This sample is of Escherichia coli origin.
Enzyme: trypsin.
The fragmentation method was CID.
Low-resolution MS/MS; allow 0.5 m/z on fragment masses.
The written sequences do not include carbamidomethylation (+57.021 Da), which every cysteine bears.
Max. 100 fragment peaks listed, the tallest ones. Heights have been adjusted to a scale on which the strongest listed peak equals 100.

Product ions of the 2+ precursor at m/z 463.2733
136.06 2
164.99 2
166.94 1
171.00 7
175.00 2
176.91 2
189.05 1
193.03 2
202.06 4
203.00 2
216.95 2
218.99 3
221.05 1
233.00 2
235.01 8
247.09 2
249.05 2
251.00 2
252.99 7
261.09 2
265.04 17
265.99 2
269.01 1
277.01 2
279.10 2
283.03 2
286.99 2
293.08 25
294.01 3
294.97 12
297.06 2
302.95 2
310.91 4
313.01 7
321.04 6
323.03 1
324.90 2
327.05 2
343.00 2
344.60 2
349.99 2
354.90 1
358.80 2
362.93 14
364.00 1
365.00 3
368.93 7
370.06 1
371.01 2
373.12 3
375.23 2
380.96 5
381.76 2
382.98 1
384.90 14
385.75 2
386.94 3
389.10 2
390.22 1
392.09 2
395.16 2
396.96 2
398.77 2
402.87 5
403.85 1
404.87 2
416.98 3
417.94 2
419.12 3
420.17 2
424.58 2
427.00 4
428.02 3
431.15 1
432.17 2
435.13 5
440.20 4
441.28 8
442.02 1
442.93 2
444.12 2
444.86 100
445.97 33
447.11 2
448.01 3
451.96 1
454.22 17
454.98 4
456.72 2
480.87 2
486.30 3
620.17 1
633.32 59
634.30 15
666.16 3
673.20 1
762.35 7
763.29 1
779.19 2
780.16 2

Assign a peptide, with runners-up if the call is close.
YEFLLLK, 0.98

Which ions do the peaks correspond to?
265.04 a2 | 293.08 b2 | 373.12 y3 | 440.20 b3 | 454.22 p-H2O++ | 486.30 y4 | 633.32 y5 | 634.30 y5 13C | 666.16 b5

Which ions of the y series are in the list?
y3, y4 and y5.

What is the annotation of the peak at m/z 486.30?
m/z: 486.30 | Ion: y4 | Description: the last 4 residues (LLLK), charge 1+

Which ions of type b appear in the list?
b2, b3 and b5.

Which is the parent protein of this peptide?
Transcriptional regulatory protein CreB (creB, P08368), residues 158 to 164.